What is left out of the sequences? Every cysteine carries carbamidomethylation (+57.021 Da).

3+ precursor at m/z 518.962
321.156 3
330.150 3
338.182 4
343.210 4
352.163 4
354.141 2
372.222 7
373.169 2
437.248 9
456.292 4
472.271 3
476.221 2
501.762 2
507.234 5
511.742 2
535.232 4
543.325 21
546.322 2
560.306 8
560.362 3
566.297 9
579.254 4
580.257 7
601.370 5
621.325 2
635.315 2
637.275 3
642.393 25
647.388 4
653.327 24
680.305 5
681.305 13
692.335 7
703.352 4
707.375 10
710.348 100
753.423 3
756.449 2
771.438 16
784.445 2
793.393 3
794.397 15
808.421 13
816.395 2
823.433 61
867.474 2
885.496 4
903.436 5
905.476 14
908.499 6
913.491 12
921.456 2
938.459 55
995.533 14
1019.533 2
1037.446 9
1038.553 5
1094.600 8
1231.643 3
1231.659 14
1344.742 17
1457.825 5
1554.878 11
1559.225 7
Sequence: PILHVSHEVSIAPR
Certainty: confident
Modifications: none
Molecular formula: C70H115N21O19
Calculated monoisotopic mass: 1553.8678 Da
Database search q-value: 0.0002
Precursor neutral mass: 1553.864 Da
Residues the ladder does not order: A12-R14
Labelled peaks:
343.210	y3
354.141	internal SHE
437.248	internal LHVS
456.292	y4
543.325	y5
560.362	b5
642.393	y6
647.388	b6
753.423	y7-H2O
756.449	a7
771.438	y7
784.445	b7
885.496	a8
908.499	y8
913.491	b8
995.533	y9
1094.600	y10
1231.659	y11
1344.742	y12
1457.825	y13
1554.878	p

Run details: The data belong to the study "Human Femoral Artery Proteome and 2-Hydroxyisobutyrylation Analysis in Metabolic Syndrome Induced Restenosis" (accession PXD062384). Source species: Homo sapiens. Proteolytic enzyme: trypsin. Mass spectrometer: timsTOF Pro. Multiply charged fragments may be listed at their singly charged m/z, since the data were charge-deconvoluted.